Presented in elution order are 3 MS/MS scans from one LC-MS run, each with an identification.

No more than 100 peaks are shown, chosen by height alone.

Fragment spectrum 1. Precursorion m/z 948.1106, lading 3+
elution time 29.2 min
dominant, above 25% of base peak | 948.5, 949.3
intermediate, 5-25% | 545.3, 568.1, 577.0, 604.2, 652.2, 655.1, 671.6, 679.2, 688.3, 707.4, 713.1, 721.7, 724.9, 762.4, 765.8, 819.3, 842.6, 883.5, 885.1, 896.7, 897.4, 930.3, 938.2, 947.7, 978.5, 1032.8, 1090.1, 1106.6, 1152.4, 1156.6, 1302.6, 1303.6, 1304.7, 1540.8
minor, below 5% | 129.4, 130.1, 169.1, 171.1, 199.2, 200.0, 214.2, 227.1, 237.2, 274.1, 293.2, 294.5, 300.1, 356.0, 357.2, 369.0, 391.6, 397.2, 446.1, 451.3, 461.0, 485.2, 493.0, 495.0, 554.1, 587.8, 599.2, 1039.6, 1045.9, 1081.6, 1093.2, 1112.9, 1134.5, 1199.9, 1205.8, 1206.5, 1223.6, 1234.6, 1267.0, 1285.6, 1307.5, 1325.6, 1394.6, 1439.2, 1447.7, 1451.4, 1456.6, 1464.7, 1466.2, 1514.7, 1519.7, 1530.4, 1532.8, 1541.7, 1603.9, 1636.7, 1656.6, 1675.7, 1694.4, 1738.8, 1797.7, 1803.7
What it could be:
- TSAHPSAMNGPTATSEPVQAEVTQSDTK, probability 90%
Peak identities:
mz,ion
679.2,y6
978.5,y9
1106.6,y10
1302.6,y12
896.7,y17^2
397.2,b4
199.2,b4^2
652.2,b7
897.4,b9
1152.4,b12
577.0,b12^2
819.3,b17^2
1032.8,b21^2
130.1,y1-17
1285.6,y12-17
171.1,b2-18
1134.5,b12-18
1206.5,b13-17
1307.5,b14-17
1303.6,y12 M+1

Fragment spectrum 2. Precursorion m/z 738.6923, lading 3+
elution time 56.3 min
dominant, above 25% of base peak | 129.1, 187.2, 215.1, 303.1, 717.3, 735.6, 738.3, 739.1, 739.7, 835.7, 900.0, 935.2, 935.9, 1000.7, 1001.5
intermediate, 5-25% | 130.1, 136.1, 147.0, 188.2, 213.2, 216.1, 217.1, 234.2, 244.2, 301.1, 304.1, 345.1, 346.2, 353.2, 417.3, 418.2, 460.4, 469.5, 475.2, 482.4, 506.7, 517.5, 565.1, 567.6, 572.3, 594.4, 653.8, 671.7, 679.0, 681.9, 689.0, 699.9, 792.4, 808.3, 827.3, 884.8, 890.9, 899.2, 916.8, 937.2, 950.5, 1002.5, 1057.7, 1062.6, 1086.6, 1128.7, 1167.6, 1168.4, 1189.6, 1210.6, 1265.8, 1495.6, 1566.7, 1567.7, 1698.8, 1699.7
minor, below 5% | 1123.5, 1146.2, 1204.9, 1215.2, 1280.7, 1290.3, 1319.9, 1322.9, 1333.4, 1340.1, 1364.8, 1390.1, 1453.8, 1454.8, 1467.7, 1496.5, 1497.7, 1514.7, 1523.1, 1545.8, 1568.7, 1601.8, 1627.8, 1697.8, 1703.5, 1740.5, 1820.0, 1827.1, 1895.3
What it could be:
- TLMAQSIYGGRIDNEFDQR, probability 99%
Peak identities:
mz,ion
303.1,y2
565.1,y4
808.3,y6
653.8,y11^2
735.6,y12^2
835.7,y14^2
935.2,y16^2
1000.7,y17^2
215.1,b2
346.2,b3
417.3,b4
187.2,a2
717.3,a7
899.2,b16^2 or y15^2
136.1,imm Y

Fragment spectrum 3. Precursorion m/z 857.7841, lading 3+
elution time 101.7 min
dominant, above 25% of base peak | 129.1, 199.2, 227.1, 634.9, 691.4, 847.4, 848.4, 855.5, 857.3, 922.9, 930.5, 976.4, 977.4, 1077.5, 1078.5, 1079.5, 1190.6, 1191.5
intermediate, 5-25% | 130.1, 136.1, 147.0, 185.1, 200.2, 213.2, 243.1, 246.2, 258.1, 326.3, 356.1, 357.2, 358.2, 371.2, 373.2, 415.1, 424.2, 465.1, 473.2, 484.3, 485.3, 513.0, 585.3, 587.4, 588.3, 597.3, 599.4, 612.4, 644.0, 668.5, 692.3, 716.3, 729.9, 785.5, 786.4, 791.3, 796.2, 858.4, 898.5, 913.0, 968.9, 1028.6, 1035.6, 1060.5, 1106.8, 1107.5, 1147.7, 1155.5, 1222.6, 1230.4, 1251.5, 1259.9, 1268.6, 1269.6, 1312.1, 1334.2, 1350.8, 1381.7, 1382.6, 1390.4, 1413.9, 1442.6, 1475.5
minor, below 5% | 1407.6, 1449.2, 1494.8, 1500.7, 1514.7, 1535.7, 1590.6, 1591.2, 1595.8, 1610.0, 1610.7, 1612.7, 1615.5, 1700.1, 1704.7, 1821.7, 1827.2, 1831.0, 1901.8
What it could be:
- LLEQLKEQGDNLLTEMENNLVK, probability 99%
Peak identities:
mz,ion
147.0,y1
246.2,y2
473.2,y4
587.4,y5
716.3,y6
847.4,y7
424.2,y7^2
976.4,y8
1077.5,y9
1190.6,y10
227.1,b2
356.1,b3
484.3,b4
597.3,b5
1268.6,b11
634.9,b11^2
1381.7,b12
691.4,b12^2
1494.8,b13
1595.8,b14
1107.5,b19^2
129.1,y1-18
1060.5,y9-17
1514.7,y13-18
1035.6,y18-18^2
199.2,a2
977.4,y8 M+1
1191.5,y10 M+1
1269.6,b11 M+1

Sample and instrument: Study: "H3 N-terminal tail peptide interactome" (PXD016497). The biological source of the sample is Xenopus laevis. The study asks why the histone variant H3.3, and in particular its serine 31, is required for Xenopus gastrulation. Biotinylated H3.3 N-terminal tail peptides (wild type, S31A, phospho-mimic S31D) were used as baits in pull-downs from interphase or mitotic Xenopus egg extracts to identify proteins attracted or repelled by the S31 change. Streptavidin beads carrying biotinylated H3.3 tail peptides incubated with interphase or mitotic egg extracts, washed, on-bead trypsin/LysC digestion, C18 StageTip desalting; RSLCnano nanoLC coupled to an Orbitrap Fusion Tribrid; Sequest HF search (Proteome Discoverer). Sample conditions: material: egg extract; extract: biotinylated H3.3 N-terminal tail peptide pull-down, streptavidin beads. Digestion was done with trypsin. Dissociation method: HCD. Low-resolution MS/MS; allow 0.5 m/z on fragment masses.